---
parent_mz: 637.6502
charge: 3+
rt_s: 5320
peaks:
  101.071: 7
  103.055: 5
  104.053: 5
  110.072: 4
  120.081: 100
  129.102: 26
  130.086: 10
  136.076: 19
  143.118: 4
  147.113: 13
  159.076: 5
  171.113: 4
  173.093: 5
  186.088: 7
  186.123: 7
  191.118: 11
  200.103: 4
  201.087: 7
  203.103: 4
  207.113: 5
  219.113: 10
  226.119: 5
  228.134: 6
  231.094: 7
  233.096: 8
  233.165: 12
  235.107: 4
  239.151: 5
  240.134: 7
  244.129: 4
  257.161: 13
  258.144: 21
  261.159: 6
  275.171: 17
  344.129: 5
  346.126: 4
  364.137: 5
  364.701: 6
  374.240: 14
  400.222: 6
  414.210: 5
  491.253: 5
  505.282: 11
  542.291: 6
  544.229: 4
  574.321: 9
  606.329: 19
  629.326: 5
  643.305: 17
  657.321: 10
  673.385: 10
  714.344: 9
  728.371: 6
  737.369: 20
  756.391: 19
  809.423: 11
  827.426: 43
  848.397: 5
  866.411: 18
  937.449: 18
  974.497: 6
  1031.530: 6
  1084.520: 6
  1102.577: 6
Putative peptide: VADKGGDIAFAEMTMVQK
Reliability: secure
Alternative assignments: n/a
Intensity explained: 72%
Cleavages seen: 12 of 17
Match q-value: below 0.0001
From protein: Nitrogen fixation protein NifU (HCBAA847_0472, A0AAI8MLA6)
Taxon: Helicobacter cinaedi
Annotated peaks: {"147.113": "y1", "275.171": "y2", "374.240": "y3", "505.282": "y4", "606.329": "y5", "737.369": "y6", "866.411": "y7", "937.449": "y8", "1084.520": "y9", "171.113": "b2", "643.305": "b7", "756.391": "b8", "827.426": "b9", "974.497": "b10", "129.102": "y1-H2O", "130.086": "y1-NH3", "257.161": "y2-H2O", "848.397": "y7-H2O", "809.423": "b9-H2O", "143.118": "a2", "258.144": "a3", "173.093": "AE-CO internal", "186.123": "KG internal", "191.118": "AF-CO internal", "201.087": "AE internal", "219.113": "AF internal", "228.134": "VQ internal", "233.096": "MT internal", "244.129": "DK internal", "346.126": "MTM-H2O internal", "364.137": "MTM internal", "101.071": "imm Q", "104.053": "imm M", "120.081": "imm F"}

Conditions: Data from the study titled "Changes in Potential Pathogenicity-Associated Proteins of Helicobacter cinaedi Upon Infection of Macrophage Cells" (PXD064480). The sample was sourced from Helicobacter cinaedi CCUG 18818 = ATCC BAA-847. The digest was prepared with trypsin. MS/MS acquired on Q Exactive HF.